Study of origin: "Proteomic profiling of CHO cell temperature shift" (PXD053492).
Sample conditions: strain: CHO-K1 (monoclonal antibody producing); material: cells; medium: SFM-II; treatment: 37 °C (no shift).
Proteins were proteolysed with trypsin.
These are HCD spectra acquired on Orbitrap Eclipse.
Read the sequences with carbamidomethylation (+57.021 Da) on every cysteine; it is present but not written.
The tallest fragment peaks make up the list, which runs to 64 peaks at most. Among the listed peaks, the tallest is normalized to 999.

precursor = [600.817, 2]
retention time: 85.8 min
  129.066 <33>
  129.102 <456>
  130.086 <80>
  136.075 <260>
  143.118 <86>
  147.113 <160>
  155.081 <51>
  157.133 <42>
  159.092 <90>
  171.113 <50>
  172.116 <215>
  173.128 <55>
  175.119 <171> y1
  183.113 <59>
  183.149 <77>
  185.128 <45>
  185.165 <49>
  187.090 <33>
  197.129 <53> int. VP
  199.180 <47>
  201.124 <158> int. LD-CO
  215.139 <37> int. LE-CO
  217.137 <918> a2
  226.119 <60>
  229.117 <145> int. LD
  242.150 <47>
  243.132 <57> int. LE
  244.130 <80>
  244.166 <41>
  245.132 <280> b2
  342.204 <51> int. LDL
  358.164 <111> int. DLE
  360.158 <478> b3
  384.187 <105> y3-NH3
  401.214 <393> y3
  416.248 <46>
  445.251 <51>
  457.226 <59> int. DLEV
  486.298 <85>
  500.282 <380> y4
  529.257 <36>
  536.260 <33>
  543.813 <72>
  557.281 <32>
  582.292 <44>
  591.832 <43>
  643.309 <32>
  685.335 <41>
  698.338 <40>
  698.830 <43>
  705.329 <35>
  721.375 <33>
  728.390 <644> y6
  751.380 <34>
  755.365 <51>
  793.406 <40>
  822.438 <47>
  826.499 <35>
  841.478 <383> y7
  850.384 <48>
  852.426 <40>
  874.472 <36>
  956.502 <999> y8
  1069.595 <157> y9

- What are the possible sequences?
  MLDLEVVPER
Confidence: 0.99
Alternative assignments: none close

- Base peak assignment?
  m/z 956.502 is y8: the last 8 residues (DLEVVPER), charge 1+.

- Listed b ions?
  b2 and b3.

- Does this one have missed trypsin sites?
  None were missed.